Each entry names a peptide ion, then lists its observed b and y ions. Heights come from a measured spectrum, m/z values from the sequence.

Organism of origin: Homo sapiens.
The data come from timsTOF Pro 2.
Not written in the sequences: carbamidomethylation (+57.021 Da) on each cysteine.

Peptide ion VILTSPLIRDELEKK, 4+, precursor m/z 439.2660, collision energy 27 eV
326.24, 446 b3; 404.25, 332 y3; 515.80, 521 y8²⁺; 517.33, 625 y4;
572.34, 1000 y9²⁺; 646.38, 834 y5; 664.38, 910 y11²⁺; 714.91, 711 y12²⁺;
771.45, 678 y13²⁺; 917.51, 526 y7

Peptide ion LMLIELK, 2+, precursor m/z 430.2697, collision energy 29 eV
245.13, 309 b2; 260.20, 302 y2; 358.22, 164 b3; 389.24, 279 y3;
502.32, 179 y4; 615.41, 1000 y5; 746.45, 321 y6

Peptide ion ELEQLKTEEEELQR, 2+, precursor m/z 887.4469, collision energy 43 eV
372.18, 1000 b3; 416.26, 595 y3; 500.24, 766 b4; 545.30, 677 y4;
613.32, 411 b5; 674.35, 570 y5; 803.39, 930 y6; 842.46, 633 b7;
932.43, 519 y7; 971.50, 595 b8; 1033.48, 861 y8; 1161.57, 380 y9;
1229.59, 874 b10; 1274.66, 570 y10; 1599.77, 709 b13

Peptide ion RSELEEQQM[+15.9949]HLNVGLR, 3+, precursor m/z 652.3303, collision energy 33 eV
372.68, 460 b6²⁺; 444.29, 735 y4; 486.27, 378 b4; 542.29, 608 y9²⁺;
558.34, 375 y5; 574.26, 144 b9²⁺; 615.31, 505 b5; 671.42, 1000 y6;
744.35, 619 b6; 756.35, 388 b12²⁺; 791.90, 375 y13²⁺; 808.48, 357 y7;
834.39, 591 b14²⁺; 890.94, 485 b15²⁺; 1083.57, 354 y9

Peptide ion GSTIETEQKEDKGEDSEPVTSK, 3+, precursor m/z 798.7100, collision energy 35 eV
588.79, 1000 y11²⁺; 646.30, 725 y12²⁺; 718.33, 245 b7; 747.39, 341 y7;
774.87, 531 y14²⁺; 838.90, 443 y15²⁺; 846.38, 381 b8; 903.42, 758 y16²⁺;
953.95, 509 y17²⁺; 991.46, 282 y9; 1018.47, 487 y18²⁺; 1176.57, 278 y11